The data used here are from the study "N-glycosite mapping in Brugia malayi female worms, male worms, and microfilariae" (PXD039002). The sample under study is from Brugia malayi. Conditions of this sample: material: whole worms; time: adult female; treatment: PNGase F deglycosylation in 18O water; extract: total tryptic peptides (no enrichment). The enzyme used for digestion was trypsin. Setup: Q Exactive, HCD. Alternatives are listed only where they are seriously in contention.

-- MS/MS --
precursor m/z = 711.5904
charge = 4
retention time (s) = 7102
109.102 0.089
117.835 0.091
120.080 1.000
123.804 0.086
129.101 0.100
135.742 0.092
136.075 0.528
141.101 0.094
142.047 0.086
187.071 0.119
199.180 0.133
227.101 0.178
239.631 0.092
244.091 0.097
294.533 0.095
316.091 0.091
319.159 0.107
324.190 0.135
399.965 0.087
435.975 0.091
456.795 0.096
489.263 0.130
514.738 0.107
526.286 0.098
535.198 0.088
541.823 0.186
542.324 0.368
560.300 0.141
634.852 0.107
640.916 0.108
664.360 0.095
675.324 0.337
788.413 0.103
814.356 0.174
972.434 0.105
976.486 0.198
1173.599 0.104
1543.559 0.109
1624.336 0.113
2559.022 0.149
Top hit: VPEFQQENYTENFIQSTLDAGLGDK
P(correct): 90%
Chemical formula: C125H187N31O45
Mass error: +1.0 ppm
Bonds covered: 7 of 24
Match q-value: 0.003
Stretches of unproven order: V1-N8, Y9-Q15, S16-T17, G21-L22, G23-K25
Assigned peaks: F immonium (120.080), y1-H2O (129.101), Y immonium (136.075), int DA (187.071), int PE (227.101), int EN (244.091), y3 (319.159), y5 (489.263), y6 (560.300), y7 (675.324), y8 (788.413), b8 (972.434), y10 (976.486)